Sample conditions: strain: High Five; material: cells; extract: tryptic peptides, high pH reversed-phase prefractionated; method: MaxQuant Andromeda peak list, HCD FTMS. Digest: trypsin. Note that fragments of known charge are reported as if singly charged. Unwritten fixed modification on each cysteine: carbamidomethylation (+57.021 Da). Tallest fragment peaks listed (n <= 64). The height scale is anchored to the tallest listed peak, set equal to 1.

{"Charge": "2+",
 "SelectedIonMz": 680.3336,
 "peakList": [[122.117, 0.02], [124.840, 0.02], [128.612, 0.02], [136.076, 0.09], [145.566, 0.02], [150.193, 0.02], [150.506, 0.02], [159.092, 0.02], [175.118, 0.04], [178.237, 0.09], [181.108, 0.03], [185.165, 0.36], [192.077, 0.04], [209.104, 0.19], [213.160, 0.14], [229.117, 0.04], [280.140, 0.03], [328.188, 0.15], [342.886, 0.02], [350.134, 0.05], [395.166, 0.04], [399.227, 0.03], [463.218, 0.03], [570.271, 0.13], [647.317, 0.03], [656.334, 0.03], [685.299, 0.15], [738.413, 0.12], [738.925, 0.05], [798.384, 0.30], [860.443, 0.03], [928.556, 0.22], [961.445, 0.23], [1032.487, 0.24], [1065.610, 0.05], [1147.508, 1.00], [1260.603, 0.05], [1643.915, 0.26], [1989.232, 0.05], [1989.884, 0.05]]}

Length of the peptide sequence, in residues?
Residue count: 11.

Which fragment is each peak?
175.118 y1, 570.271 y4, 685.299 y5, 798.384 y6, 961.445 y7, 1032.487 y8, 1147.508 y9, 1260.603 y10, 213.160 b2, 328.188 b3, 399.227 b4, 185.165 a2, 229.117 internal-LD, 350.134 internal-DAY, 463.218 internal-LDAY, 136.076 imm Y

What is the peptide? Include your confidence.
1. VLDAYLDYMTR [firm, 99%]

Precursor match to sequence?
The calculated m/z equals 680.3343; accordingly, the error equals -1.0 ppm.

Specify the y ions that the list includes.
y1, y4, y5, y6, y7, y8, y9 and y10.

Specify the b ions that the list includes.
b2, b3 and b4.